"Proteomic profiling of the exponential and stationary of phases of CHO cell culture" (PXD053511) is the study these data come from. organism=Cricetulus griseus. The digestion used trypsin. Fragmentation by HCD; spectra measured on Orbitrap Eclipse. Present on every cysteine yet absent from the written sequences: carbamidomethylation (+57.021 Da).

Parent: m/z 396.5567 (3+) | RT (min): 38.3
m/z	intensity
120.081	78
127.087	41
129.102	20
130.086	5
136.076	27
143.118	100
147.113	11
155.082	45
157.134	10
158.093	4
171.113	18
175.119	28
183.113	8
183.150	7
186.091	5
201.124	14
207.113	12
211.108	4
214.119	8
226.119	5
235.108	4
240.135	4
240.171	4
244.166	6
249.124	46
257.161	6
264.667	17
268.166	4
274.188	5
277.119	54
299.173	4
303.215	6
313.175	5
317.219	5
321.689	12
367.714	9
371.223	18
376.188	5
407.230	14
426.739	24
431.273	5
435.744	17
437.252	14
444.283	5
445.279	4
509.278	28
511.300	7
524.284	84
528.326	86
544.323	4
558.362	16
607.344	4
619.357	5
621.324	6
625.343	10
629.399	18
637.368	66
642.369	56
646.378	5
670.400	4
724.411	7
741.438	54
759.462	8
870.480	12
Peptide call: GLFEVNPQKR (prob. 0.99)
Modified residues: none | Chemical formula: C53H86N16O15 | Theoretical neutral mass: 1186.6459 Da | Precursor mass error: +2.0 ppm | Intensity explained: 58% | Bond coverage: 8 of 9 | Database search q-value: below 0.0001 | From protein: Adipocyte plasma membrane-associated protein (Apmap, G3H6Z8)
Annotated peaks:
ion	m/z
y1	175.119
y2	303.215
y3	431.273
y4	528.326
y4++	264.667
y5	642.369
y5++	321.689
y6	741.438
y6++	371.223
y7	870.480
y7++	435.744
y8++	509.278
b2	171.113
y1-NH3	158.093
y4-NH3	511.300
y5-NH3	625.343
y5-NH3++	313.175
y6-NH3	724.411
y7-H2O++	426.739
a2	143.118
VN internal	214.119
PQ internal	226.119
FE-CO internal	249.124
QK internal	257.161
FE internal	277.119
FEV internal	376.188
F immonium	120.081